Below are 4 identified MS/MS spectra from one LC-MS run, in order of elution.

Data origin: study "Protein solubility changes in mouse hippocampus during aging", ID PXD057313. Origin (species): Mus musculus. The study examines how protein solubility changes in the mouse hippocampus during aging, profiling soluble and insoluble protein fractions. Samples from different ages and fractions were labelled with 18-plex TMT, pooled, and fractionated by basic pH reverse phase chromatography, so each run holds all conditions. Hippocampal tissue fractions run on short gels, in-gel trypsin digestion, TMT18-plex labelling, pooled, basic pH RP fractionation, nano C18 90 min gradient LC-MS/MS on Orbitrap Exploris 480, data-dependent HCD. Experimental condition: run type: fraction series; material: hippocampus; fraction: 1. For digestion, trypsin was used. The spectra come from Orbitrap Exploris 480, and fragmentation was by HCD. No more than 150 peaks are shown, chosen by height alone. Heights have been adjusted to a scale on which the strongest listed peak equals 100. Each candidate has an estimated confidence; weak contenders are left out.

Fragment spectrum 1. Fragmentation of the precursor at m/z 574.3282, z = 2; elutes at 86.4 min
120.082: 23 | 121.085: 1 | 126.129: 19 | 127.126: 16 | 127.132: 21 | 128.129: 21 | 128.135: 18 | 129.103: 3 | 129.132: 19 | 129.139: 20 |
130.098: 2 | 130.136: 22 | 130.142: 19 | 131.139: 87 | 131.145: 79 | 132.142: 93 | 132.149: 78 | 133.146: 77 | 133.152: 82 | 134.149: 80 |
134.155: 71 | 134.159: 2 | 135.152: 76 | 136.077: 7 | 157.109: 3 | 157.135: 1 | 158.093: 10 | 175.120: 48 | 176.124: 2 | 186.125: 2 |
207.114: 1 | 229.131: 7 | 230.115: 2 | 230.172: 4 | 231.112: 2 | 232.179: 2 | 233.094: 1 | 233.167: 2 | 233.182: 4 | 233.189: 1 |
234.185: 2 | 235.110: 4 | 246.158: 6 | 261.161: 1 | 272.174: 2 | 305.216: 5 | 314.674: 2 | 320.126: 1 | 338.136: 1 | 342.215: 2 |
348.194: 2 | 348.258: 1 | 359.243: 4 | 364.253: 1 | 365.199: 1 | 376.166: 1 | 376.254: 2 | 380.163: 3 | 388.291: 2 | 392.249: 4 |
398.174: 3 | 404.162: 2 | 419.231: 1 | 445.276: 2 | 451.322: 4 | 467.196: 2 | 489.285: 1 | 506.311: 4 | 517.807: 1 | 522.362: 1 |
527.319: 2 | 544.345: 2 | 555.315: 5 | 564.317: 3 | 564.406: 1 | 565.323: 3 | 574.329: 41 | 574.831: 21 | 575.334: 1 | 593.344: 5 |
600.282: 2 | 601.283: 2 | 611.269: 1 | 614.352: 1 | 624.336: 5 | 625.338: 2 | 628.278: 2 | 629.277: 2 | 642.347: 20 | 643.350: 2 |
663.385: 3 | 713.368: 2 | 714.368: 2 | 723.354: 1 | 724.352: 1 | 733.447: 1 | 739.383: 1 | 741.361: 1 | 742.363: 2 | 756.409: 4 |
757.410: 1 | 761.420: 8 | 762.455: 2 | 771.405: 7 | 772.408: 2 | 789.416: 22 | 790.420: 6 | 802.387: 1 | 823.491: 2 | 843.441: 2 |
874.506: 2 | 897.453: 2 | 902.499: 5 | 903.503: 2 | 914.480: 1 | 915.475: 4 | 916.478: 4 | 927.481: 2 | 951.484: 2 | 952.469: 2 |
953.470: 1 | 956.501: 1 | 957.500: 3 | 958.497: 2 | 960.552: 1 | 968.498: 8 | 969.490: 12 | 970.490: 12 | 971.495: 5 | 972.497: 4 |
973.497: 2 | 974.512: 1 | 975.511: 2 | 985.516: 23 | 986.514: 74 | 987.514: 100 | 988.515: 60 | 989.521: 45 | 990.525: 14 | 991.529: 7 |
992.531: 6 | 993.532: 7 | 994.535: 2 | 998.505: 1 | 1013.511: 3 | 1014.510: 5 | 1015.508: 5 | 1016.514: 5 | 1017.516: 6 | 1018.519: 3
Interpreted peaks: 175.120 -> y1+, 246.158 -> y2+, 359.243 -> y3+, 506.311 -> y4+, 593.344 -> y5+, 756.409 -> y6+, 392.249 -> b1+, 555.315 -> b2+, 642.347 -> b3+, 789.416 -> b4+, 902.499 -> b5+, 157.109 -> y1-H2O+, 158.093 -> y1-NH3+, 229.131 -> y2-NH3+, 342.215 -> y3-NH3+, 489.285 -> y4-NH3+, 739.383 -> y6-NH3+, 624.336 -> b3-H2O+, 771.405 -> b4-H2O+, 364.253 -> a1+, 527.319 -> a2+, 614.352 -> a3+, 761.420 -> a4+, 874.506 -> a5+, 565.323 -> precursor-H2O++, 574.329 -> precursor++, 348.194 -> int(SFI), 380.163 -> int(YSF-H2O), 398.174 -> int(YSF), 419.231 -> int(SFIA), 120.082 -> immonium F, 136.077 -> immonium Y, 305.216 -> intact tag, 126.129 -> reporter ion, 127.126 -> reporter ion, 127.132 -> reporter ion, 128.129 -> reporter ion, 128.135 -> reporter ion, 129.132 -> reporter ion, 129.139 -> reporter ion, 130.136 -> reporter ion, 130.142 -> reporter ion, 131.139 -> reporter ion, 131.145 -> reporter ion, 132.142 -> reporter ion, 132.149 -> reporter ion, 133.146 -> reporter ion, 133.152 -> reporter ion, 134.149 -> reporter ion, 134.155 -> reporter ion, 134.159 -> reporter ion, 135.152 -> reporter ion, 121.085 -> immonium F isotope, 176.124 -> y1+ isotope, 574.831 -> precursor++ isotope, 575.334 -> precursor++ 2nd isotope, 625.338 -> b3-H2O+ isotope, 643.350 -> b3+ isotope, 757.410 -> y6+ isotope, 772.408 -> b4-H2O+ isotope, 790.420 -> b4+ isotope, 903.503 -> b5+ isotope
Likeliest peptide: [TMTpro]-SYSFIAR (0.99)
Theoretical neutral mass: 1146.6358 Da
Precursor mass error: +5.3 ppm
Explained intensity: 69%
Bond coverage: 6 of 6
Protein's organism: Mus musculus
Measured neutral mass: 1146.642 Da
Order not fixed by the main ion series: none

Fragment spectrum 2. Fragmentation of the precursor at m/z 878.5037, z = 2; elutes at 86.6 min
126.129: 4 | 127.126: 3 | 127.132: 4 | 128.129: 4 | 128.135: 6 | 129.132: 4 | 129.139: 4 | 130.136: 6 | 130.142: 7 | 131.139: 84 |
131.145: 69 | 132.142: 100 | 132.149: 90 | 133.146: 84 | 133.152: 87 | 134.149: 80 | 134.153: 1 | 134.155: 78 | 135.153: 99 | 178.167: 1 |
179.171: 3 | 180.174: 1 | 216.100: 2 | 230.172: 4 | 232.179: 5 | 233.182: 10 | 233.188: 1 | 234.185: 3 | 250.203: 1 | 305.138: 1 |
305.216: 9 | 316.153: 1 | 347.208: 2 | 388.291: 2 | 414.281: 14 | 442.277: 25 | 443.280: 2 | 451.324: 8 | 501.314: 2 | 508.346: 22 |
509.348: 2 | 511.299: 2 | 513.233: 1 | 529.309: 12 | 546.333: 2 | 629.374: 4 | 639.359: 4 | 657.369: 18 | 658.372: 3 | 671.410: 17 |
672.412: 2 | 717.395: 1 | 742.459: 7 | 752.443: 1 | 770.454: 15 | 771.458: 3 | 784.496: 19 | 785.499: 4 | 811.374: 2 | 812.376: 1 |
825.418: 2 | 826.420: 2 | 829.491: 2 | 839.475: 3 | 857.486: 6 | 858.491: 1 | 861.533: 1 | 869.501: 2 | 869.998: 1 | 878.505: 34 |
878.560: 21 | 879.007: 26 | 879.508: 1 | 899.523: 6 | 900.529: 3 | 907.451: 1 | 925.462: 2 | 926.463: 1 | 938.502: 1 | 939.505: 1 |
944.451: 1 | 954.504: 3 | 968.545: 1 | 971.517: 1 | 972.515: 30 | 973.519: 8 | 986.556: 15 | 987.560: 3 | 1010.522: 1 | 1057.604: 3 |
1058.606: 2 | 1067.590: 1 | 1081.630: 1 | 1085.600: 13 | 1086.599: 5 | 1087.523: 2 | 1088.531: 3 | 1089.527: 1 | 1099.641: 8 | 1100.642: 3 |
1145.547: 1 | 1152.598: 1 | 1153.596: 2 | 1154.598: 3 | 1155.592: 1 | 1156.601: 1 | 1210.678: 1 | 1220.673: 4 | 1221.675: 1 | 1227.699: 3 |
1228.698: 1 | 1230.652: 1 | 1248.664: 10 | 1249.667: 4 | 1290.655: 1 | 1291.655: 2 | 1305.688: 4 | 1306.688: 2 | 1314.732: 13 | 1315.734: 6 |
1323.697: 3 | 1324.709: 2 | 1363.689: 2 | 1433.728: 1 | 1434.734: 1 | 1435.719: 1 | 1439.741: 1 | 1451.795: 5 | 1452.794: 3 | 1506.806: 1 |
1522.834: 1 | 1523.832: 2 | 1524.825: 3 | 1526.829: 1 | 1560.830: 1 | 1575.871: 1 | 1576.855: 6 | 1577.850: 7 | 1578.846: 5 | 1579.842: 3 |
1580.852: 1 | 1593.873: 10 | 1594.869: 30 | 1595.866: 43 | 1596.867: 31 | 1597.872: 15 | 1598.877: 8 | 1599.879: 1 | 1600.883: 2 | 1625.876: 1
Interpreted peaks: 451.324 -> y1+, 508.346 -> y2+, 671.410 -> y3+, 784.496 -> y4+, 899.523 -> y5+, 986.556 -> y6+, 1099.641 -> y7+, 1227.699 -> y8+, 1314.732 -> y9+, 442.277 -> b1+, 529.309 -> b2+, 657.369 -> b3+, 770.454 -> b4+, 857.486 -> b5+, 972.515 -> b6+, 1085.600 -> b7+, 1248.664 -> b8+, 1305.688 -> b9+, 968.545 -> y6-H2O+, 1081.630 -> y7-H2O+, 1210.678 -> y8-NH3+, 511.299 -> b2-H2O+, 639.359 -> b3-H2O+, 752.443 -> b4-H2O+, 839.475 -> b5-H2O+, 954.504 -> b6-H2O+, 1067.590 -> b7-H2O+, 1230.652 -> b8-H2O+, 414.281 -> a1+, 501.314 -> a2+, 629.374 -> a3+, 742.459 -> a4+, 829.491 -> a5+, 1057.604 -> a7+, 1220.673 -> a8+, 869.501 -> precursor-H2O++, 878.505 -> precursor++, 216.100 -> int(SQ), 316.153 -> int(LSD), 305.216 -> intact tag, 126.129 -> reporter ion, 127.126 -> reporter ion, 127.132 -> reporter ion, 128.129 -> reporter ion, 128.135 -> reporter ion, 129.132 -> reporter ion, 129.139 -> reporter ion, 130.136 -> reporter ion, 130.142 -> reporter ion, 131.139 -> reporter ion, 131.145 -> reporter ion, 132.142 -> reporter ion, 132.149 -> reporter ion, 133.146 -> reporter ion, 133.152 -> reporter ion, 134.149 -> reporter ion, 134.153 -> reporter ion, 134.155 -> reporter ion, 135.153 -> reporter ion, 443.280 -> b1+ isotope, 509.348 -> y2+ isotope, 658.372 -> b3+ isotope, 672.412 -> y3+ isotope, 771.458 -> b4+ isotope, 785.499 -> y4+ isotope, 858.491 -> b5+ isotope, 869.998 -> precursor-H2O++ isotope, 879.007 -> precursor++ isotope, 879.508 -> precursor++ 2nd isotope, 900.529 -> y5+ isotope, 973.519 -> b6+ isotope, 987.560 -> y6+ isotope, 1058.606 -> a7+ isotope, 1086.599 -> b7+ isotope, 1100.642 -> y7+ isotope, 1221.675 -> a8+ isotope, 1228.698 -> y8+ isotope, 1249.667 -> b8+ isotope, 1306.688 -> b9+ isotope, 1315.734 -> y9+ isotope
Likeliest peptide: [TMTpro]-HSQLSDLYGK[TMTpro] (0.99)
Theoretical neutral mass: 1754.9812 Da
Precursor mass error: +6.6 ppm
Explained intensity: 81%
Bond coverage: 9 of 9
Protein's organism: Mus musculus
Measured neutral mass: 1754.993 Da
Order not fixed by the main ion series: none

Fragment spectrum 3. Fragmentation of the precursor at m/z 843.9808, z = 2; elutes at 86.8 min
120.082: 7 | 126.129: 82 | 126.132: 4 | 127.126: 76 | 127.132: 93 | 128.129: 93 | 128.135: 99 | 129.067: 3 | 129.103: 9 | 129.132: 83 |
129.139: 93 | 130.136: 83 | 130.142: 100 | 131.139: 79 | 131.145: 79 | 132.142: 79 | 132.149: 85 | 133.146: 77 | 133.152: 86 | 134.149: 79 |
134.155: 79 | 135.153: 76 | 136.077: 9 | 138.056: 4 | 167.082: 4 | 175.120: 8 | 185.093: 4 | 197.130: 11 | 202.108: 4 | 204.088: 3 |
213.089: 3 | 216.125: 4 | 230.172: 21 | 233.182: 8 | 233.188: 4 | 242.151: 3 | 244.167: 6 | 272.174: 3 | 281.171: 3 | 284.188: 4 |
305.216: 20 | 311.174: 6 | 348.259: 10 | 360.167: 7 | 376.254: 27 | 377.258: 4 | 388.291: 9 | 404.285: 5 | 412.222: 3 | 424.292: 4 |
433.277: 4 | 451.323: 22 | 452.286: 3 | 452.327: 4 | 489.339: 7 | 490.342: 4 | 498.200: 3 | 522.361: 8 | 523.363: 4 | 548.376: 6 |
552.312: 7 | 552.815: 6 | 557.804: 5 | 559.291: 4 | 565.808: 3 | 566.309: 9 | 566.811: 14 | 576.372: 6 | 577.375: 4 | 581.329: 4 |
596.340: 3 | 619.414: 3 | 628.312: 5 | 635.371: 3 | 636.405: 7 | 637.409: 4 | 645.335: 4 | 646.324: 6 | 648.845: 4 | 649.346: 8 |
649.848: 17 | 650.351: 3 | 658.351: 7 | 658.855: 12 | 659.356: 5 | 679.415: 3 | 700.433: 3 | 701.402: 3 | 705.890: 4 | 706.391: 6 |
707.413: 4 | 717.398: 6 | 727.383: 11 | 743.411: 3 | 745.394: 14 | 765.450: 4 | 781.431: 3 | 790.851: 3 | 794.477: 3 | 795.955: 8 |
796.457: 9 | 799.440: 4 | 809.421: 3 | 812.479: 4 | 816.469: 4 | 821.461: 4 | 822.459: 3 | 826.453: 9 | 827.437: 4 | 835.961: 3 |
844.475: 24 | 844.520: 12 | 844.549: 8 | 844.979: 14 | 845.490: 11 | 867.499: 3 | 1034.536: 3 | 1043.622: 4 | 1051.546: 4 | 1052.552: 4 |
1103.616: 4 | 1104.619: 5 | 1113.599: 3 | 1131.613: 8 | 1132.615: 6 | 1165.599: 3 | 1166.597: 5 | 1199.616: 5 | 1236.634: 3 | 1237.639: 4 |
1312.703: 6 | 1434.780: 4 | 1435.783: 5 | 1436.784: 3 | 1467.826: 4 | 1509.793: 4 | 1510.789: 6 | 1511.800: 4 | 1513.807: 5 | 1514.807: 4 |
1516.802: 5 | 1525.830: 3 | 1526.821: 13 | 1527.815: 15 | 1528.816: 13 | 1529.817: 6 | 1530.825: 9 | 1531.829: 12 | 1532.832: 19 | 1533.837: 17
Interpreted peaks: 451.323 -> y1+, 522.361 -> y2+, 636.405 -> y3+, 765.450 -> y4+, 376.254 -> b1+, 489.339 -> b2+, 576.372 -> b3+, 707.413 -> b4+, 821.461 -> b5+, 1051.546 -> b7+, 1165.599 -> b8+, 1236.634 -> b9+, 348.259 -> a1+, 548.376 -> a3+, 679.415 -> a4+, 305.216 -> intact tag, 126.129 -> reporter ion, 126.132 -> reporter ion, 127.126 -> reporter ion, 127.132 -> reporter ion, 128.129 -> reporter ion, 128.135 -> reporter ion, 129.132 -> reporter ion, 129.139 -> reporter ion, 130.136 -> reporter ion, 130.142 -> reporter ion, 131.139 -> reporter ion, 131.145 -> reporter ion, 132.142 -> reporter ion, 132.149 -> reporter ion, 133.146 -> reporter ion, 133.152 -> reporter ion, 134.149 -> reporter ion, 134.155 -> reporter ion, 135.153 -> reporter ion, 377.258 -> b1+ isotope, 452.327 -> y1+ isotope, 490.342 -> b2+ isotope, 523.363 -> y2+ isotope, 577.375 -> b3+ isotope, 637.409 -> y3+ isotope, 822.459 -> b5+ isotope, 1052.552 -> b7+ isotope, 1237.639 -> b9+ isotope
Likeliest peptide: [TMTpro]-ALSMNTENAK[TMTpro] (0.99)
Theoretical neutral mass: 1685.9268 Da
Precursor mass error: +12.0 ppm
Explained intensity: 72%
Bond coverage: 9 of 9
Protein's organism: Mus musculus
Measured neutral mass: 1685.947 Da
Order not fixed by the main ion series: none

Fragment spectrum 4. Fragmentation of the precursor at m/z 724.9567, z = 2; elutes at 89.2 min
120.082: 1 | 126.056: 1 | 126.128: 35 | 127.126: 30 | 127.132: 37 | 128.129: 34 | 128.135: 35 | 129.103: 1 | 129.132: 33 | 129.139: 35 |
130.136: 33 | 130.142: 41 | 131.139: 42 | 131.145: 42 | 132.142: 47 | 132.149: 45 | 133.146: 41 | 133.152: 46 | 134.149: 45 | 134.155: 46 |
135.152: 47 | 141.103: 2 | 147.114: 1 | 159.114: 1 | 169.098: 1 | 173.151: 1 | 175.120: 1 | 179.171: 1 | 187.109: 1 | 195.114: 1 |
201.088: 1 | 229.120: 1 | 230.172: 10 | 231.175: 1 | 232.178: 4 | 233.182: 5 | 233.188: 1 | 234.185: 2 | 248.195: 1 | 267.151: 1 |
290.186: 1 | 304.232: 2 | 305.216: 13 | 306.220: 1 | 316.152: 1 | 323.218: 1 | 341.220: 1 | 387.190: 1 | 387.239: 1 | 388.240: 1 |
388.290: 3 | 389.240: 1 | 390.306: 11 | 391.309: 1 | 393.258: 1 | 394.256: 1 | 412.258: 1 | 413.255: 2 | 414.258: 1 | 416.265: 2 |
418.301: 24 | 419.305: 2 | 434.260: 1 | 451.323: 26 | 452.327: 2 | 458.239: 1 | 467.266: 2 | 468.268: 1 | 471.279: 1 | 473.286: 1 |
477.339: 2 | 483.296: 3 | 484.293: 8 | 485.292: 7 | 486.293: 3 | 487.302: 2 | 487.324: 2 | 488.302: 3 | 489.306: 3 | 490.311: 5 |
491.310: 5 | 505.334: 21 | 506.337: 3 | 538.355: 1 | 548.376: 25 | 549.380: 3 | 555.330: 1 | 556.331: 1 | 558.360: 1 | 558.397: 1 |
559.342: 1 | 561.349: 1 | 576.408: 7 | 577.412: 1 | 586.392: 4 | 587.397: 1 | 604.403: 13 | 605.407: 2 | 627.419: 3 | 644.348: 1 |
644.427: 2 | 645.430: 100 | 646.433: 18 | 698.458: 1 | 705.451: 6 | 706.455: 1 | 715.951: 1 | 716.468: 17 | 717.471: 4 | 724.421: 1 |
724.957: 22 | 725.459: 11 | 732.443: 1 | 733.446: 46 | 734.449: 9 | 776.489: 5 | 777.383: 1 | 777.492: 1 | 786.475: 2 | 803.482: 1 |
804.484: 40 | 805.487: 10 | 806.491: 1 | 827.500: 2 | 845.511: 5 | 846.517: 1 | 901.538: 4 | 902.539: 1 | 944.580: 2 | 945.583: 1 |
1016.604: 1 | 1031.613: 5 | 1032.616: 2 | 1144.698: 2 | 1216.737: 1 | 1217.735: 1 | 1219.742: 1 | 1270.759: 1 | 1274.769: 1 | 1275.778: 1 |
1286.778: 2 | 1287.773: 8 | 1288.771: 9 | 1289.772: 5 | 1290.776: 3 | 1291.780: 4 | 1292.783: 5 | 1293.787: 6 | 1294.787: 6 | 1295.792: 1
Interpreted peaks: 451.323 -> y1+, 548.376 -> y2+, 645.430 -> y3+, 716.468 -> y4+, 845.511 -> y5+, 944.580 -> y6+, 1031.613 -> y7+, 418.301 -> b1+, 505.334 -> b2+, 604.403 -> b3+, 733.446 -> b4+, 804.484 -> b5+, 901.538 -> b6+, 627.419 -> y3-H2O+, 698.458 -> y4-H2O+, 827.500 -> y5-H2O+, 487.324 -> b2-H2O+, 586.392 -> b3-H2O+, 786.475 -> b5-H2O+, 390.306 -> a1+, 477.339 -> a2+, 576.408 -> a3+, 705.451 -> a4+, 776.489 -> a5+, 715.951 -> precursor-H2O++, 724.957 -> precursor++, 141.103 -> int(AP-CO), 159.114 -> int(SV-CO), 169.098 -> int(AP), 187.109 -> int(SV), 195.114 -> int(PP), 201.088 -> int(EA), 229.120 -> int(VE), 316.152 -> int(SVE), 387.190 -> int(SVEA), 305.216 -> intact tag, 126.128 -> reporter ion, 127.126 -> reporter ion, 127.132 -> reporter ion, 128.129 -> reporter ion, 128.135 -> reporter ion, 129.132 -> reporter ion, 129.139 -> reporter ion, 130.136 -> reporter ion, 130.142 -> reporter ion, 131.139 -> reporter ion, 131.145 -> reporter ion, 132.142 -> reporter ion, 132.149 -> reporter ion, 133.146 -> reporter ion, 133.152 -> reporter ion, 134.149 -> reporter ion, 134.155 -> reporter ion, 135.152 -> reporter ion, 306.220 -> intact tag isotope, 391.309 -> a1+ isotope, 419.305 -> b1+ isotope, 452.327 -> y1+ isotope, 506.337 -> b2+ isotope, 549.380 -> y2+ isotope, 577.412 -> a3+ isotope, 587.397 -> b3-H2O+ isotope, 605.407 -> b3+ isotope, 646.433 -> y3+ isotope, 706.455 -> a4+ isotope, 717.471 -> y4+ isotope, 725.459 -> precursor++ isotope, 734.449 -> b4+ isotope, 777.492 -> a5+ isotope, 805.487 -> b5+ isotope, 806.491 -> b5+ 2nd isotope, 846.517 -> y5+ isotope, 902.539 -> b6+ isotope, 945.583 -> y6+ isotope, 1032.616 -> y7+ isotope
Likeliest peptide: [TMTpro]-LSVEAPPK[TMTpro] (0.99)
Theoretical neutral mass: 1447.8896 Da
Precursor mass error: +6.4 ppm
Explained intensity: 89%
Bond coverage: 7 of 7
Protein's organism: Mus musculus
Measured neutral mass: 1447.899 Da
Order not fixed by the main ion series: none